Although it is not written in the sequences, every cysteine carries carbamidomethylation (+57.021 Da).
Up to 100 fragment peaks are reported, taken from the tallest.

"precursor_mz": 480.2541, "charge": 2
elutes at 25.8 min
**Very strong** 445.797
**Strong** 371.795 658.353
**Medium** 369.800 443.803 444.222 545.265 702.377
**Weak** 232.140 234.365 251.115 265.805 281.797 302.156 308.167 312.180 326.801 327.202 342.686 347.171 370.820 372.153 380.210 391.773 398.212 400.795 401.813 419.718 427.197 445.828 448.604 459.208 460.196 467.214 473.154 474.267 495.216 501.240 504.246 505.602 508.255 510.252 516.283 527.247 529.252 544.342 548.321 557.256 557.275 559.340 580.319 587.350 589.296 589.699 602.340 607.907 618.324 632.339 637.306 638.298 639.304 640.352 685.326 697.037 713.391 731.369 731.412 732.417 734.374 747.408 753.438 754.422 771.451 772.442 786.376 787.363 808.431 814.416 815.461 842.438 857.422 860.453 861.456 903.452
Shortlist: {"GMILTPDGR": 0.99}
Elemental formula: C40H70N12O13S
Theoretical neutral mass: 958.4906 Da
Precursor mass error: +3.2 ppm
Share of listed intensity explained: 29%
Source protein: Porphobilinogen deaminase (hemC, Q57B08)
Residues: 268-276
Precursor neutral mass: 958.494 Da
Residues the ladder does not order: G1-M2, G8-R9
Fragment assignments: 232.140 = y2; 347.171 = y3; 444.222 = y4; 545.265 = y5; 658.353 = y6; 771.451 = y7; 302.156 = b3; 516.283 = b5; 427.197 = y4-NH3; 640.352 = y6-H2O; 753.438 = y7-H2O; 754.422 = y7-NH3

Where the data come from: The sample analysed here came from Brucella abortus. Sample details: material: cell lysate; extract: Strep-tag affinity pull-down of MpcA (MagStrep XT beads). Enzymatic digestion was performed using trypsin. MS instrument: timsTOF Pro.